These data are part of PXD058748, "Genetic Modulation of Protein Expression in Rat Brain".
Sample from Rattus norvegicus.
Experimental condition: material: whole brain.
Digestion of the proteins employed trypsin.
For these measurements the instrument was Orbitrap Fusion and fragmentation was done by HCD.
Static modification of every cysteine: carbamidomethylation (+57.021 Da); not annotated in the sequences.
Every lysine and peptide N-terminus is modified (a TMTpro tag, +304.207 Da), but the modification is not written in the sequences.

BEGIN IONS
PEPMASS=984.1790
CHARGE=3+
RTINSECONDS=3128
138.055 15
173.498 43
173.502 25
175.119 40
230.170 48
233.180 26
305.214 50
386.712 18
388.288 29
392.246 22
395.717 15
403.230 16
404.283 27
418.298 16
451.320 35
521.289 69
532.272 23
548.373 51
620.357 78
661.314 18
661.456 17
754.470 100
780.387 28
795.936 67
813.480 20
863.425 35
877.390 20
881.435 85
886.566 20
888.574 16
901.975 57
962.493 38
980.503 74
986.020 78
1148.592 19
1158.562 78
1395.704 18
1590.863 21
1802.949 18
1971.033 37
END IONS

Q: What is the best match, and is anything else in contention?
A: SEVCTVPAPDKPALSEEEVER
Confidence: firm

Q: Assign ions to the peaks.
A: y1 = 175.119; y3 = 403.230; y4 = 532.272; y5 = 661.314; y7 = 877.390; y10 = 1158.562; y11 = 1590.863; y11 2+ = 795.936; y13 = 1802.949; y13 2+ = 901.975; y15 = 1971.033; y15 2+ = 986.020; b1 = 392.246; b2 = 521.289; b3 = 620.357; b4 = 780.387; b5 = 881.435; b6 = 980.503; b8 = 1148.592; b5-H2O = 863.425; b6-H2O = 962.493; internal PAPDK = 813.480; intact tag = 305.214

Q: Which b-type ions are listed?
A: b1, b2, b3, b4, b5, b6 and b8.

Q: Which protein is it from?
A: Eukaryotic translation initiation factor 4 gamma, 3 (Eif4g3, A0A8I6A378), residues 1388 to 1408 (other genes whose proteins hold it: 1).